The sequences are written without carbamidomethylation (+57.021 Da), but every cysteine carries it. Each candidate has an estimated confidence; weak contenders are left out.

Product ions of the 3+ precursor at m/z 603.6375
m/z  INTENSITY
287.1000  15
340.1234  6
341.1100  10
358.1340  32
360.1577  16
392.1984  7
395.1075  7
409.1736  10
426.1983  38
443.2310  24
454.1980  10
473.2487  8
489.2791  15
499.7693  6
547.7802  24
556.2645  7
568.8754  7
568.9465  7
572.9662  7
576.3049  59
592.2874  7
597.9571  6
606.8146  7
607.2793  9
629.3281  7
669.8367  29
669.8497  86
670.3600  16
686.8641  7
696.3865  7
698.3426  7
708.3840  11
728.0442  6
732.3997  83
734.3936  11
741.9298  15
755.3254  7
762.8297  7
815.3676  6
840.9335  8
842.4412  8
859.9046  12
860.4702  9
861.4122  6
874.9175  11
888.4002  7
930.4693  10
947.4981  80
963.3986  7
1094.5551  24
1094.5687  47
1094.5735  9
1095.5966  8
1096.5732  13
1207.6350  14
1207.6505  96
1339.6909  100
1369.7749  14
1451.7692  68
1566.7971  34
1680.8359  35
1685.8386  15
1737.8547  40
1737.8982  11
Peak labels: 489.28 is y(4); 576.30 is y(5); 732.40 is y(7); 860.47 is y(8); 947.50 is y(9); 1094.56 is y(10); 547.78 is y(10)++; 1207.65 is y(11); 669.85 is y(12)++; 1451.77 is y(13); 1566.80 is y(14); 1680.84 is y(15); 840.93 is y(15)++; 1737.85 is y(16); 358.13 is b(4); 842.44 is y(8)-H2O; 930.47 is y(9)-NH3; 340.12 is b(4)-H2O; 341.11 is b(4)-NH3; 454.20 is b(5)-NH3; 597.96 is p-NH3+++; 287.10 is int GND; 360.16 is int DIM; 392.20 is int MLF
Peptide matches: {"AGNDIMLFSQGVSEGKR": "99%"}
Molecular formula: C76H125N23O26S | Monoisotopic mass: 1807.8887 Da | Precursor mass error: +1.1 ppm | Explained intensity: 58% | Bonds covered: 12 of 16 | Precursor neutral mass: 1807.891 Da | Order not fixed by the main ion series: G11-V12, E14-R17

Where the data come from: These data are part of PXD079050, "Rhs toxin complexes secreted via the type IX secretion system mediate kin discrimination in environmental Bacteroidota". organism=Chryseobacterium nematophagum. The sample: material: culture supernatant (secreted proteins); time: overnight culture; extract: TCA precipitation. The peptides result from digestion with trypsin. Source instrument: timsTOF HT.